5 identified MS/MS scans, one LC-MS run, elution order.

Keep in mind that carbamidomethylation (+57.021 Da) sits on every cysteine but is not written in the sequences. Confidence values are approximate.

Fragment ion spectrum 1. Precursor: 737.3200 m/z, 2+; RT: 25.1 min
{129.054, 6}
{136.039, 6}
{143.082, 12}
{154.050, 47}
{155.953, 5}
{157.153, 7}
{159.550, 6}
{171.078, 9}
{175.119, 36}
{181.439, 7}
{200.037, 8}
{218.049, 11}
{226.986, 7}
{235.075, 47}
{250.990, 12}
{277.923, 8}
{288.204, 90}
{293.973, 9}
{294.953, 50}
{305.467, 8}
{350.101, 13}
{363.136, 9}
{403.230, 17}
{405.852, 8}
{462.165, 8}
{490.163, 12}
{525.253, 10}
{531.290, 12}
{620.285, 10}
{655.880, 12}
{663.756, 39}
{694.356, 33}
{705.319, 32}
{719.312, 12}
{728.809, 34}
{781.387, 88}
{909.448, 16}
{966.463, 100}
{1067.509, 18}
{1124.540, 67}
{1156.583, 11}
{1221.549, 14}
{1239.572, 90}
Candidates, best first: {"SM[Oxidation]DGTGQSYQDLR": "confident"}
Calculated monoisotopic mass: 1472.6202 Da | Cleavages seen: 11 of 12 | Observed mass: 1472.625 Da
Interpreted peaks:
{129.054, 6} [?]
{136.039, 6} [?]
{143.082, 12} [?]
{154.050, 47} [?]
{155.953, 5} [?]
{157.153, 7} [?]
{159.550, 6} [?]
{171.078, 9} [b2-CH4SO+]
{175.119, 36} [y1+]
{181.439, 7} [?]
{200.037, 8} [?]
{218.049, 11} [?]
{226.986, 7} [?]
{235.075, 47} [b2+]
{250.990, 12} [?]
{277.923, 8} [?]
{288.204, 90} [y2+]
{293.973, 9} [?]
{294.953, 50} [?]
{305.467, 8} [?]
{350.101, 13} [b3+]
{363.136, 9} [?]
{403.230, 17} [y3+]
{405.852, 8} [?]
{462.165, 8} [?]
{490.163, 12} [b5-H2O+]
{525.253, 10} [y9-H2O++]
{531.290, 12} [y4+]
{620.285, 10} [y11++]
{655.880, 12} [?]
{663.756, 39} [?]
{694.356, 33} [y5+]
{705.319, 32} [parent-CH4SO++]
{719.312, 12} [?]
{728.809, 34} [parent-NH3++]
{781.387, 88} [y6+]
{909.448, 16} [y7+]
{966.463, 100} [y8+]
{1067.509, 18} [y9+]
{1124.540, 67} [y10+]
{1156.583, 11} [?]
{1221.549, 14} [y11-H2O+]
{1239.572, 90} [y11+]

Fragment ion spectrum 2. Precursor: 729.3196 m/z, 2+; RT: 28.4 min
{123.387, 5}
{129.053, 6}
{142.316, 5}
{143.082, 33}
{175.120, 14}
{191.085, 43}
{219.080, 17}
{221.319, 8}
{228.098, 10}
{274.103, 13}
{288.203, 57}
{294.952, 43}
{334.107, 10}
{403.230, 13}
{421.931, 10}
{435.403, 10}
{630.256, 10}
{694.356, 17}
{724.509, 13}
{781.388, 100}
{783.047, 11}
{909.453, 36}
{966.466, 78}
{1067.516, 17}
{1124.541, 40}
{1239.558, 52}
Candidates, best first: {"SMDGTGQSYQDLR": "confident"}
Calculated monoisotopic mass: 1456.6253 Da | Cleavages seen: 10 of 12 | Observed mass: 1456.625 Da
Interpreted peaks:
{123.387, 5} [?]
{129.053, 6} [?]
{142.316, 5} [?]
{143.082, 33} [?]
{175.120, 14} [y1+]
{191.085, 43} [a2+]
{219.080, 17} [b2+]
{221.319, 8} [?]
{228.098, 10} [?]
{274.103, 13} [internal DGT]
{288.203, 57} [y2+]
{294.952, 43} [?]
{334.107, 10} [b3+]
{403.230, 13} [y3+]
{421.931, 10} [?]
{435.403, 10} [?]
{630.256, 10} [?]
{694.356, 17} [y5+]
{724.509, 13} [?]
{781.388, 100} [y6+]
{783.047, 11} [?]
{909.453, 36} [y7+]
{966.466, 78} [y8+]
{1067.516, 17} [y9+]
{1124.541, 40} [y10+]
{1239.558, 52} [y11+]

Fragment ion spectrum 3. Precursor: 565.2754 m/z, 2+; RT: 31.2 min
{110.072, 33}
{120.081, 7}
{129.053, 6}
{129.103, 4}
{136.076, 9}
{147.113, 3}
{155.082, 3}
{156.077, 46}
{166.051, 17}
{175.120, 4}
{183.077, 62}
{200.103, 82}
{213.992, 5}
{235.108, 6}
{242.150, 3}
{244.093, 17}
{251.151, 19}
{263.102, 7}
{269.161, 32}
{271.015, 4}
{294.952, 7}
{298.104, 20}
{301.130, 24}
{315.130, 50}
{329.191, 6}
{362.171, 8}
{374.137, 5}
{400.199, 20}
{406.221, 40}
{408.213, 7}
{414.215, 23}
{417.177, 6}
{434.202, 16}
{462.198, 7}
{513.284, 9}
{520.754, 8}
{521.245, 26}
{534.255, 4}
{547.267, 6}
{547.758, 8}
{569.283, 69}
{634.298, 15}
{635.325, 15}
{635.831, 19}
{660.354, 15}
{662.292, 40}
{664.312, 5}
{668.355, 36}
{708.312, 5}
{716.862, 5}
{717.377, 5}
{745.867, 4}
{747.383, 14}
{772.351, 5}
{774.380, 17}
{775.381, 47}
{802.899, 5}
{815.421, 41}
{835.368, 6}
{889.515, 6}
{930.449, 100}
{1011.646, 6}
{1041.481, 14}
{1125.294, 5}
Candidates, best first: {"AQDFVYHLH": "confident"}
Calculated monoisotopic mass: 1128.5352 Da | Cleavages seen: 7 of 8 | Observed mass: 1128.536 Da
Interpreted peaks:
{110.072, 33} [Imm-H]
{120.081, 7} [Imm-F]
{129.053, 6} [?]
{129.103, 4} [?]
{136.076, 9} [Imm-Y]
{147.113, 3} [?]
{155.082, 3} [?]
{156.077, 46} [y1+]
{166.051, 17} [?]
{175.120, 4} [?]
{183.077, 62} [b2-NH3+]
{200.103, 82} [b2+]
{213.992, 5} [?]
{235.108, 6} [internal DF-CO]
{242.150, 3} [?]
{244.093, 17} [internal QD]
{251.151, 19} [y2-H2O+]
{263.102, 7} [internal DF]
{269.161, 32} [y2+]
{271.015, 4} [?]
{294.952, 7} [?]
{298.104, 20} [b3-NH3+]
{301.130, 24} [internal YH]
{315.130, 50} [b3+]
{329.191, 6} [?]
{362.171, 8} [internal DFV]
{374.137, 5} [?]
{400.199, 20} [internal VYH]
{406.221, 40} [y3+]
{408.213, 7} [y6++]
{414.215, 23} [internal YHL]
{417.177, 6} [?]
{434.202, 16} [a4+]
{462.198, 7} [b4+]
{513.284, 9} [internal VYHL]
{520.754, 8} [y8-H2O++]
{521.245, 26} [y8-NH3++]
{534.255, 4} [?]
{547.267, 6} [internal FVYH]
{547.758, 8} [?]
{569.283, 69} [y4+]
{634.298, 15} [?]
{635.325, 15} [?]
{635.831, 19} [?]
{660.354, 15} [?]
{662.292, 40} [?]
{664.312, 5} [?]
{668.355, 36} [y5+]
{708.312, 5} [?]
{716.862, 5} [?]
{717.377, 5} [?]
{745.867, 4} [?]
{747.383, 14} [?]
{772.351, 5} [?]
{774.380, 17} [?]
{775.381, 47} [?]
{802.899, 5} [?]
{815.421, 41} [y6+]
{835.368, 6} [?]
{889.515, 6} [?]
{930.449, 100} [y7+]
{1011.646, 6} [?]
{1041.481, 14} [y8-NH3+]
{1125.294, 5} [?]

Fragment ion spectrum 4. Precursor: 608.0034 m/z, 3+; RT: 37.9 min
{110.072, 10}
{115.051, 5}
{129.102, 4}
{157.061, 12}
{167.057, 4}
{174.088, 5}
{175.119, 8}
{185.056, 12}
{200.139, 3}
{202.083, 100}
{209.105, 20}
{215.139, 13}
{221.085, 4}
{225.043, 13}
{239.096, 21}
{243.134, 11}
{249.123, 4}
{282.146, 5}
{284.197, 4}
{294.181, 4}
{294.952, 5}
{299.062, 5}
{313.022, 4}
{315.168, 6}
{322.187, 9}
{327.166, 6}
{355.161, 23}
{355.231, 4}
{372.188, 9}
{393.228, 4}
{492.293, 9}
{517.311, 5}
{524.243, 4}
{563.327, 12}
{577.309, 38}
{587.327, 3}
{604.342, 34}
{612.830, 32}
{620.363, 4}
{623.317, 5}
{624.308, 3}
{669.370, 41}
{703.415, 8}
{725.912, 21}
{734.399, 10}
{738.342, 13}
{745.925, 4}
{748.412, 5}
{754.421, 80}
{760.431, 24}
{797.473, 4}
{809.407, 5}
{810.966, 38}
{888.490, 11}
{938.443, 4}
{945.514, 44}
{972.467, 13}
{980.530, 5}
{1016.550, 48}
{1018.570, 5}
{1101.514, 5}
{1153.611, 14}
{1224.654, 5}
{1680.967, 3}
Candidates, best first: {"SNLGIIAHAGQGVSQTLR": "confident"}
Calculated monoisotopic mass: 1820.9857 Da | Cleavages seen: 14 of 17 | Observed mass: 1820.988 Da
Interpreted peaks:
{110.072, 10} [Imm-H]
{115.051, 5} [?]
{129.102, 4} [?]
{157.061, 12} [?]
{167.057, 4} [?]
{174.088, 5} [a2+]
{175.119, 8} [y1+]
{185.056, 12} [b2-NH3+]
{200.139, 3} [?]
{202.083, 100} [b2+]
{209.105, 20} [internal AH]
{215.139, 13} [internal TL]
{221.085, 4} [?]
{225.043, 13} [?]
{239.096, 21} [?]
{243.134, 11} [?]
{249.123, 4} [?]
{282.146, 5} [?]
{284.197, 4} [internal LGI]
{294.181, 4} [?]
{294.952, 5} [?]
{299.062, 5} [?]
{313.022, 4} [?]
{315.168, 6} [b3+]
{322.187, 9} [internal IAH]
{327.166, 6} [?]
{355.161, 23} [b4-NH3+]
{355.231, 4} [?]
{372.188, 9} [b4+]
{393.228, 4} [internal IAHA]
{492.293, 9} [?]
{517.311, 5} [y4+]
{524.243, 4} [?]
{563.327, 12} [?]
{577.309, 38} [y11++]
{587.327, 3} [?]
{604.342, 34} [y5+]
{612.830, 32} [y12++]
{620.363, 4} [?]
{623.317, 5} [?]
{624.308, 3} [?]
{669.370, 41} [y13++]
{703.415, 8} [y6+]
{725.912, 21} [y14++]
{734.399, 10} [?]
{738.342, 13} [?]
{745.925, 4} [?]
{748.412, 5} [?]
{754.421, 80} [y15++]
{760.431, 24} [y7+]
{797.473, 4} [?]
{809.407, 5} [?]
{810.966, 38} [y16++]
{888.490, 11} [y8+]
{938.443, 4} [?]
{945.514, 44} [y9+]
{972.467, 13} [?]
{980.530, 5} [?]
{1016.550, 48} [y10+]
{1018.570, 5} [?]
{1101.514, 5} [?]
{1153.611, 14} [y11+]
{1224.654, 5} [y12+]
{1680.967, 3} [?]

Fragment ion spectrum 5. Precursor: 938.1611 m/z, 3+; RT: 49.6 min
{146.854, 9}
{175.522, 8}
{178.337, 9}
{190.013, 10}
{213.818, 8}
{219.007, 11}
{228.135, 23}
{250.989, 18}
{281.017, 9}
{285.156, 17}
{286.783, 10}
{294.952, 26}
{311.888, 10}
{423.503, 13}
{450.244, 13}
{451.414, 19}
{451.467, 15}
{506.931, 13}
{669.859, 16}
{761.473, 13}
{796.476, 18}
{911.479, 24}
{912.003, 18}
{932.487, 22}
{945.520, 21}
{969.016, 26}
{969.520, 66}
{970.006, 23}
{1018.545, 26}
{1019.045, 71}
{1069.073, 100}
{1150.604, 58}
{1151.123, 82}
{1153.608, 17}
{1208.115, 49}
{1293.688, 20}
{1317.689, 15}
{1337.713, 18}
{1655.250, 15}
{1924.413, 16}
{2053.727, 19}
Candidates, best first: {"LNGLDYTVDSNLGIIAHAGQGVSQTLR": "probable"}
Calculated monoisotopic mass: 2811.4515 Da | Cleavages seen: 9 of 26 | Observed mass: 2811.461 Da
Interpreted peaks:
{146.854, 9} [?]
{175.522, 8} [?]
{178.337, 9} [?]
{190.013, 10} [?]
{213.818, 8} [?]
{219.007, 11} [?]
{228.135, 23} [b2+]
{250.989, 18} [?]
{281.017, 9} [?]
{285.156, 17} [b3+]
{286.783, 10} [?]
{294.952, 26} [?]
{311.888, 10} [?]
{423.503, 13} [?]
{450.244, 13} [?]
{451.414, 19} [?]
{451.467, 15} [?]
{506.931, 13} [?]
{669.859, 16} [?]
{761.473, 13} [?]
{796.476, 18} [?]
{911.479, 24} [?]
{912.003, 18} [?]
{932.487, 22} [parent-NH3+++]
{945.520, 21} [y9+]
{969.016, 26} [y19++]
{969.520, 66} [?]
{970.006, 23} [?]
{1018.545, 26} [y20++]
{1019.045, 71} [?]
{1069.073, 100} [y21++]
{1150.604, 58} [y22++]
{1151.123, 82} [?]
{1153.608, 17} [y11+]
{1208.115, 49} [y23++]
{1293.688, 20} [?]
{1317.689, 15} [?]
{1337.713, 18} [?]
{1655.250, 15} [?]
{1924.413, 16} [?]
{2053.727, 19} [?]

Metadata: Sample source (organism): Homo sapiens. The method of fragmentation was HCD.